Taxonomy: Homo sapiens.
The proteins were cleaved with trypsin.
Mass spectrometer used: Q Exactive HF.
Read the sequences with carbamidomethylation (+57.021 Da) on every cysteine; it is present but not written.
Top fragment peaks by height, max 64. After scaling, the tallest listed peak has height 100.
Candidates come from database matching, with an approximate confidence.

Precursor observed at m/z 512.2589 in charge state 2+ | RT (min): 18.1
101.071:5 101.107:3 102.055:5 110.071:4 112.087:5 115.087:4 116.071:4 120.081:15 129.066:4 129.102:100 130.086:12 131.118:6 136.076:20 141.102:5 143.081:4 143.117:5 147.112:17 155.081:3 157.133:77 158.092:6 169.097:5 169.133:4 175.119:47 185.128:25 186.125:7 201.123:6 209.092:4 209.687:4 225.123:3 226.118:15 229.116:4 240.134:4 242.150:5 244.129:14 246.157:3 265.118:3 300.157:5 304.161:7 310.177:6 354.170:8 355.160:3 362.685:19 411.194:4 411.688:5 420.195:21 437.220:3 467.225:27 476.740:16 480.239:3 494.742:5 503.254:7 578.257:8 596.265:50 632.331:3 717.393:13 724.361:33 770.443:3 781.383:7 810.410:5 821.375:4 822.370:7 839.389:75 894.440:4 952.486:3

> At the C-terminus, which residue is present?
R (arginine).

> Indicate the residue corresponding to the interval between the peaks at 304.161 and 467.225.
A residue mass of 163.063, that of tyrosine (Y), matches the observed gap of 163.064.

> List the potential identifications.
ALN[Deamidated]SVAYER
Probability: 99%

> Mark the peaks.
102.055 (Imm-E), 112.087 (Imm-R-NH3), 136.076 (Imm-Y), 157.133 (a2+), 158.092 (y1-NH3+), 175.119 (y1+), 185.128 (b2+), 201.123 (internal LN[Deamidated]-CO), 229.116 (internal LN[Deamidated]), 300.157 (b3+), 304.161 (y2+), 354.170 (y6-NH3++), 362.685 (y6++), 411.194 (y7-H2O++), 411.688 (y7-NH3++), 420.195 (y7++), 467.225 (y3+), 476.740 (y8++), 503.254 (precursor-H2O++), 724.361 (y6+), 821.375 (y7-H2O+), 839.389 (y7+)

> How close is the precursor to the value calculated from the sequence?
The error is 0.0 ppm relative to the theoretical m/z of 512.2589.

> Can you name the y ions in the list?
y1, y2, y3, y6, y7 and y8.

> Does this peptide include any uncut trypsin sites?
Zero missed sites.